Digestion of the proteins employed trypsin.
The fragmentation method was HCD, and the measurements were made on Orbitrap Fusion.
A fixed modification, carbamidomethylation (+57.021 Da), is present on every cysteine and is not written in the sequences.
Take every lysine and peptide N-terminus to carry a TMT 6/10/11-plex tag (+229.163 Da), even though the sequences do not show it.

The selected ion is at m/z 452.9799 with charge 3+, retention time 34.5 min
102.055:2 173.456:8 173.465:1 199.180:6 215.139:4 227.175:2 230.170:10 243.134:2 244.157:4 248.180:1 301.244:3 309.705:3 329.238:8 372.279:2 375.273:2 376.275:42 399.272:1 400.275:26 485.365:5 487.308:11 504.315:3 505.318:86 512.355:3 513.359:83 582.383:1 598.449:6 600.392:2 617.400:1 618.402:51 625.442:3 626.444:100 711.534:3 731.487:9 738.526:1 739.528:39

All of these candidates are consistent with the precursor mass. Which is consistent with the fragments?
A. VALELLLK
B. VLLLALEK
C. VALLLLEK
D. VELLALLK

Best fit: C

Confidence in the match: almost certain, 99%
Annotation: y1 at 376.275; y2 at 505.318; y3 at 618.402; y3^2+ at 309.705; y4 at 731.487; b1 at 329.238; b2 at 400.275; b3 at 513.359; b4 at 626.444; b5 at 739.528; y2-H2O at 487.308; y2-H2O^2+ at 244.157; y3-H2O at 600.392; a1 at 301.244; a2 at 372.279; a3 at 485.365; a4 at 598.449; a5 at 711.534; int LL-CO at 199.180; int LE-CO at 215.139; int LL at 227.175; int LE at 243.134; immonium E at 102.055; whole tag at 230.170